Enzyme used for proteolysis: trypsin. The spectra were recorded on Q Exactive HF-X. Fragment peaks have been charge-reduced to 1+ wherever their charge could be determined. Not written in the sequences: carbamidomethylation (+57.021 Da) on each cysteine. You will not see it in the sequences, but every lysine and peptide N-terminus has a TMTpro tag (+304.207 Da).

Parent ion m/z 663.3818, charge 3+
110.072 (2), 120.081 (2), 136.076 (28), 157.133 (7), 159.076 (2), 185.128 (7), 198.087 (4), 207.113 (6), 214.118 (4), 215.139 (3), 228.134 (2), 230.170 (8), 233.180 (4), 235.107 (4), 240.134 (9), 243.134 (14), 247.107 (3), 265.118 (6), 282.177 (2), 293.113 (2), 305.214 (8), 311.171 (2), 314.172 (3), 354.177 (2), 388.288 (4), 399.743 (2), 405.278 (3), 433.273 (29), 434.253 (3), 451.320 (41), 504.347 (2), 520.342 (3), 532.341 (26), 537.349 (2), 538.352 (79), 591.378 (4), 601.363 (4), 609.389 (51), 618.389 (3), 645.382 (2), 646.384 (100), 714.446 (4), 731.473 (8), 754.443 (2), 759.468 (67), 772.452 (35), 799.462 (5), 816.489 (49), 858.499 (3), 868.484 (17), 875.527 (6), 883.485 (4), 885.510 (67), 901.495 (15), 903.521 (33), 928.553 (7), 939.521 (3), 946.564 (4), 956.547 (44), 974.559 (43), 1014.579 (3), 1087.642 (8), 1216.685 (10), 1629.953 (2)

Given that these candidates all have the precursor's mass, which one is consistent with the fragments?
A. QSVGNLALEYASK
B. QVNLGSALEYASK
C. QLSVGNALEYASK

(B)
Ion types: b and y; matched: 11 for A, 15 for B and 11 for C.

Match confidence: firm
Fragment matches: b3 646.384; y2 538.352; b4 759.468; b6-18 885.510; y3 609.389; b5 816.489; b7-18 956.547; b7 974.559; y1 451.320; y4 772.452; b6 903.521; b1 433.273; immonium Y 136.076; b2 532.341; y5 901.495; int. LE 243.134; b9 1216.685; a4 731.473; b8 1087.642; cleaved tag 305.214; int. AL 185.128; int. AL-28 157.133; int. YA-28 207.113; a6 875.527; int. EY-28 265.118; b5-17 799.462; y5-18 883.485; int. VN 214.118; a7 946.564; y3-18 591.378; int. YA 235.107; int. LE-28 215.139; y2-18 520.342; a3 618.389; a1 405.278; y6 1014.579; int. ALE 314.172; y4-18 754.443; a2 504.347; int. NL 228.134; int. EY 293.113; int. SA 159.076